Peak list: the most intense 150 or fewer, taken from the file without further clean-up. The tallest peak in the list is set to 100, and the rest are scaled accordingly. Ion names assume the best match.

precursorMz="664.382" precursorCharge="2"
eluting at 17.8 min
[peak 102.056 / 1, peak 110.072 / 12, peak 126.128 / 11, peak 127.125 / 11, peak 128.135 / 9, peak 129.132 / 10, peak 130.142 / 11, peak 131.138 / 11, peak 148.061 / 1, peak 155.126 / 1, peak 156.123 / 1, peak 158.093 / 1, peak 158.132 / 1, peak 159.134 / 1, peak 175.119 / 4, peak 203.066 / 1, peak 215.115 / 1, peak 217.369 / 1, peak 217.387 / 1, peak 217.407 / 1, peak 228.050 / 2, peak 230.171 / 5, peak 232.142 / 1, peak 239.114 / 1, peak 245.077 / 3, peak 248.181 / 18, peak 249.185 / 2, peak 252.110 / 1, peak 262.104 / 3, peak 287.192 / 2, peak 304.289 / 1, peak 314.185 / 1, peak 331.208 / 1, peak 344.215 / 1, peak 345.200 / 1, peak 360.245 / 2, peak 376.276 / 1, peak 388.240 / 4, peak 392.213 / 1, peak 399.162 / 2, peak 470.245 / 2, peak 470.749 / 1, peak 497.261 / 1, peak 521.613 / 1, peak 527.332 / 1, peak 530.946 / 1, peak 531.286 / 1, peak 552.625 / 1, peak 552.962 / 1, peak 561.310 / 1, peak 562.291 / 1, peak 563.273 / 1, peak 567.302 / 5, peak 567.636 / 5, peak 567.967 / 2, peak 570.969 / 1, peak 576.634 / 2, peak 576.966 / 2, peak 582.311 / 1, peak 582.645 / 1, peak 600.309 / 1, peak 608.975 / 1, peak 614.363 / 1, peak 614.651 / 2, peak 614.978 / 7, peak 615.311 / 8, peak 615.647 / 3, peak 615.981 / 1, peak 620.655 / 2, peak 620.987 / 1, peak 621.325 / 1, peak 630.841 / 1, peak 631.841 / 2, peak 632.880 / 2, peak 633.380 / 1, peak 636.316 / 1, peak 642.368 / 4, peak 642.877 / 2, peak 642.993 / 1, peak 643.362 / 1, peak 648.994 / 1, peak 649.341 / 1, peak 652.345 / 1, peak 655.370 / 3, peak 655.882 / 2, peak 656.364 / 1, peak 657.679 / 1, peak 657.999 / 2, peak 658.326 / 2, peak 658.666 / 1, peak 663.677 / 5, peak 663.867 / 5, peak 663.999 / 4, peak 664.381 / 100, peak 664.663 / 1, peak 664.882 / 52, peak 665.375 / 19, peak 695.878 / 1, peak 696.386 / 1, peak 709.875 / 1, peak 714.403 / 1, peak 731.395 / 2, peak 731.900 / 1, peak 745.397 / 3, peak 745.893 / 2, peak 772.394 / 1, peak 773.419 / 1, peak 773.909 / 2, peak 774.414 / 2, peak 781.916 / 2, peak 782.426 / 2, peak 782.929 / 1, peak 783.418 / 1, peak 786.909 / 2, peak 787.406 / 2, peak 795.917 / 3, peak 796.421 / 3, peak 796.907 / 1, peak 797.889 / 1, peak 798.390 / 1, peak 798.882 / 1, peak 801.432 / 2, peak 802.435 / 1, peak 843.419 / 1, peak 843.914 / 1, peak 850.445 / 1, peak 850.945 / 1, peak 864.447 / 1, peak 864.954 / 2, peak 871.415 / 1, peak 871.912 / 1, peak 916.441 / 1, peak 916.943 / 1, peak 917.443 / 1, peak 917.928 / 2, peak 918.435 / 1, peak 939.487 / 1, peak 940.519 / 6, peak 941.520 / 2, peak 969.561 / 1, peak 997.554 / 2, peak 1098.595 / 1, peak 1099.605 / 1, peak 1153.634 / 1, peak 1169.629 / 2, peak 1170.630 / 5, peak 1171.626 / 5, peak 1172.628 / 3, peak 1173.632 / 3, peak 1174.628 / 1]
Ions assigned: [(175.119, "y1"), (232.142, "y2"), (331.208, "y3"), (527.332, "y5"), (614.363, "y6"), (940.519, "y9"), (287.192, "b1"), (388.240, "b2"), (714.403, "b5"), (801.432, "b6"), (997.554, "b8"), (1153.634, "b10"), (158.093, "y1-NH3"), (215.115, "y2-NH3"), (314.185, "y3-NH3"), (783.418, "b6-H2O"), (360.245, "a2"), (969.561, "a8"), (655.370, "precursor-H2O++"), (664.381, "precursor++"), (230.171, "whole tag"), (126.128, "reporter ion"), (127.125, "reporter ion"), (128.135, "reporter ion"), (129.132, "reporter ion"), (130.142, "reporter ion"), (131.138, "reporter ion"), (664.882, "precursor++ isotope"), (802.435, "b6 isotope"), (941.520, "y9 isotope")]
Top hit: [TMT6plex]-GTPTQSPVVGR
Assignment confidence: 99%
Formula: C54[13C]4H99N16[15N]O18; Calculated monoisotopic mass: 1326.7459 Da; Bonds covered: 7 of 10

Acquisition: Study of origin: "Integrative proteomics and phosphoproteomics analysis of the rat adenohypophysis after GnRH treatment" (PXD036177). Sample species: Rattus norvegicus. Sample details: material: adenohypophysis; multiplexed conditions: negative control and GnRH (gonadorelin) treated. Proteins were subjected to digestion with trypsin. The measurements used Q Exactive HF as the mass spectrometer and HCD for fragmentation.